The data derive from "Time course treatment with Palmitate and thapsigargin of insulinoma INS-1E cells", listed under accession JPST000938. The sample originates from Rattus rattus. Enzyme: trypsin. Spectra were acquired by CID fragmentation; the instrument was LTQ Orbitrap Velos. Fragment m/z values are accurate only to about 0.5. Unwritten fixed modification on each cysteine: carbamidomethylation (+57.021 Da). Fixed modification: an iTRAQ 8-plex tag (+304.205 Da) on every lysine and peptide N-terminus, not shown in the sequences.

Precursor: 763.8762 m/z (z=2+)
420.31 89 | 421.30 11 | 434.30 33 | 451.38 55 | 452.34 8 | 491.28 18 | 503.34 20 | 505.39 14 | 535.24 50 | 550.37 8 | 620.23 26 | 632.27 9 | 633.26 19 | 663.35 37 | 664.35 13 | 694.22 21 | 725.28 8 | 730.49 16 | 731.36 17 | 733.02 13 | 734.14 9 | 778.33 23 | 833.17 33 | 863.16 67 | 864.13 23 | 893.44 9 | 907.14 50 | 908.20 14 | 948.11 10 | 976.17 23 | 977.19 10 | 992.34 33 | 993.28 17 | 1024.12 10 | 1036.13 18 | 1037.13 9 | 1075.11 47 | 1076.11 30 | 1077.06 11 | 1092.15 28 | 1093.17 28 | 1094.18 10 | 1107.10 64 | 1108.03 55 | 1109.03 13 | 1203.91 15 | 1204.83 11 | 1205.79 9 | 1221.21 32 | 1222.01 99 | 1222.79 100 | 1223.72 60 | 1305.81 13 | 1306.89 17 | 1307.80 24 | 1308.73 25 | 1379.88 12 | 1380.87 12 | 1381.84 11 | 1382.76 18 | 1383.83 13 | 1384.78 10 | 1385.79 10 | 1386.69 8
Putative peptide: no peptide assigned